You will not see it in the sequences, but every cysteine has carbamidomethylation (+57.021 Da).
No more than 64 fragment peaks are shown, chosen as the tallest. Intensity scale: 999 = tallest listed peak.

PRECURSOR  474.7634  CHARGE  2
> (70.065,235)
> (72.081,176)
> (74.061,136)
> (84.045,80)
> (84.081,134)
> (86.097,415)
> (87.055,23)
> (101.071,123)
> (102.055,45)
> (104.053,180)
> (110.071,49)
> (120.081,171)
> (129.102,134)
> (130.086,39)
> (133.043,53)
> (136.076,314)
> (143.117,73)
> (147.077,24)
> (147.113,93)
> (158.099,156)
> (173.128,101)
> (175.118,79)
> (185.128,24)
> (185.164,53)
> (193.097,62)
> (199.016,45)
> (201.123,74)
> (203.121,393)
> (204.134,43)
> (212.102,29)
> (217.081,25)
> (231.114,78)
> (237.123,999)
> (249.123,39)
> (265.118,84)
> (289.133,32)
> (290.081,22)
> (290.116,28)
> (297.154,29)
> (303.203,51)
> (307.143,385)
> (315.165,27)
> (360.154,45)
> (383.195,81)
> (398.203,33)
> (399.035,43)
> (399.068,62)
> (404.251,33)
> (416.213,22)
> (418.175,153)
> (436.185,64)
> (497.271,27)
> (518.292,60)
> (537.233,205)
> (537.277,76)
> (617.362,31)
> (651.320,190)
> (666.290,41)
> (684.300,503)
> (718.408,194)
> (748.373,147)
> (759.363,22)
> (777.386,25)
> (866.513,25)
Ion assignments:
147.113 → y1
204.134 → y2
303.203 → y3
404.251 → y4
518.292 → y5
617.362 → y6
718.408 → y7
231.114 → b2
129.102 → y1-H2O
130.086 → y1-NH3
203.121 → a2
72.081 → immonium V
74.061 → immonium T
84.081 → immonium K-NH3
87.055 → immonium N
104.053 → immonium M
What it could be:
  MVTVNTVGK (0.99)
Modifications: none
Mass error: +1.3 ppm
Matched intensity: 24%
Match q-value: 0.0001
Source protein: Titin (A0A5K4F423)
Location: 2119-2127
Precursor neutral mass: 947.512 Da

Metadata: The sample comes from Schistosoma mansoni. The sample: material: esophageal fragment of adult worm; time: adult, 45 days after mouse infection. Digestion enzyme: trypsin. The instrument in this experiment was Q Exactive HF.